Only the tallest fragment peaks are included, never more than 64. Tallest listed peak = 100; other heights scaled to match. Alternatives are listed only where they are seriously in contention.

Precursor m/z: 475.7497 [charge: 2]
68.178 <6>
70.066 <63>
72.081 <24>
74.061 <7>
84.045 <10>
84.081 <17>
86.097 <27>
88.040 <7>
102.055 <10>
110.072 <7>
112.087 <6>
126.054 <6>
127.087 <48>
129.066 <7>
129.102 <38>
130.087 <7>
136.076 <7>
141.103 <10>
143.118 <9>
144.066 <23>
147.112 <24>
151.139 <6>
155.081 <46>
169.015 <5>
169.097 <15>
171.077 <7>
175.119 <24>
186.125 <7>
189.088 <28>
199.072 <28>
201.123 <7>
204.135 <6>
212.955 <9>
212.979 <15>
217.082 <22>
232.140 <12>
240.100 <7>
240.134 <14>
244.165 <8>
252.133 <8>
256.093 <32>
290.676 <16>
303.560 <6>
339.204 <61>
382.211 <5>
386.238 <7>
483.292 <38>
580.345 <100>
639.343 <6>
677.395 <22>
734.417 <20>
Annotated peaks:
ion	m/z
y1 +K	147.11
y4 +PAA	386.24
y5 +P	483.29
y6 +P	580.35
y6^2	290.68
y7 +P	677.40
y7^2	339.20
y8 +G	734.42
b2 +DT	217.08
y1-H2O	129.10
y1-NH3	130.09
y2-NH3	201.12
b2-H2O	199.07
b3-H2O	256.09
a1	88.04
a2	189.09
internal GP-CO	127.09
internal PA-CO	141.10
internal GP	155.08
internal PA	169.10
internal PAA	240.13
internal GPP	252.13
immonium P	70.07
immonium T	74.06
immonium K-NH3	84.08
What it could be: {"DTGPPPPAAK": "confident, 99%"}
PTMs: none
Formula: C42H67N11O14
Error: -2.2 ppm
Explained intensity: 72%
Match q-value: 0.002
Protein match: Pyruvate dehydrogenase protein X component (PDHX, P22439)
Position in protein: 146-155
Taxon: Bos taurus
Neutral mass: 949.485 Da

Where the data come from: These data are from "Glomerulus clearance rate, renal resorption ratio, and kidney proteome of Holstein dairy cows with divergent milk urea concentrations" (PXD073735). The specimen is from Bos taurus. Sample details: strain: German Holstein; material: kidney cortex and medulla; medium: total mixed ration, 15% crude protein. Protease: trypsin. MS/MS acquired on Q Exactive HF.